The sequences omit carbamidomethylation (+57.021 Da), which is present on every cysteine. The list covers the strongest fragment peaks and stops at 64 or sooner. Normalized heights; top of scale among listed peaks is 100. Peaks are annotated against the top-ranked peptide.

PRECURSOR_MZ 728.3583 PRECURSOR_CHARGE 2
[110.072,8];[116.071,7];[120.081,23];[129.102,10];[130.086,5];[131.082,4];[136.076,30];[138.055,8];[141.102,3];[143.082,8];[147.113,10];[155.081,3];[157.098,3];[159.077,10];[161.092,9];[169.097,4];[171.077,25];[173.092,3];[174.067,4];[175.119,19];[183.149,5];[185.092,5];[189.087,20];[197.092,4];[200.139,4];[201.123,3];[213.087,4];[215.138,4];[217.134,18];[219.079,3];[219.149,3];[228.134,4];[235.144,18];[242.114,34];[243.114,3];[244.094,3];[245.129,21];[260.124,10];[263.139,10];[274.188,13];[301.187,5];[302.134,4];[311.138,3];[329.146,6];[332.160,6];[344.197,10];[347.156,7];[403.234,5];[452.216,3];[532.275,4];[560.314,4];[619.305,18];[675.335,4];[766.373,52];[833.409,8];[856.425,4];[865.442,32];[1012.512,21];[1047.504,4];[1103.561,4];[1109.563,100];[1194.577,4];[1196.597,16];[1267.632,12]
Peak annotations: imm(F) 120.081 | int AS-CO 131.082 | int TA-H2O 155.081 | int SP-CO 157.098 | int AS 159.077 | a2 161.092 | b2-H2O 171.077 | int TA 173.092 | y1 175.119 | int SP 185.092 | b2 189.087 | int PF-CO 217.134 | b3-H2O 242.114 | int PF 245.129 | b3 260.124 | y2 274.188 | b4-H2O 329.146 | int SPF 332.160 | int PFV 344.197 | b4 347.156 | y3 403.234 | y4 532.275 | y5 619.305 | y6 766.373 | y7 865.442 | y8 1012.512 | y9 1109.563 | y10 1196.597 | y11 1267.632
Peptide call: STASPFVFSEEVR, 99%
Modified residues: none; Formula: C65H98N16O22; Calculated monoisotopic mass: 1454.7042 Da; Bonds covered: 11 of 12; Observed mass: 1454.702 Da; Residues the ladder does not order: S1-T2

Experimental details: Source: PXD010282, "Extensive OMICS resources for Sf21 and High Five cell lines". The study's record names Spodoptera frugiperda and Trichoplusia ni. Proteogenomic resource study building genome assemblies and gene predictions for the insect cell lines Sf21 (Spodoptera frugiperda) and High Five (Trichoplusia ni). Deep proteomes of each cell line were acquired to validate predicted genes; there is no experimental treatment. Recorded for this sample: strain: Sf21; material: cells; extract: tryptic peptides, high pH reversed-phase prefractionated; method: MaxQuant Andromeda peak list, HCD FTMS. Digestion: trypsin. These are deconvoluted peaks, so an ion of higher charge, the precursor included, can appear at its 1+ m/z.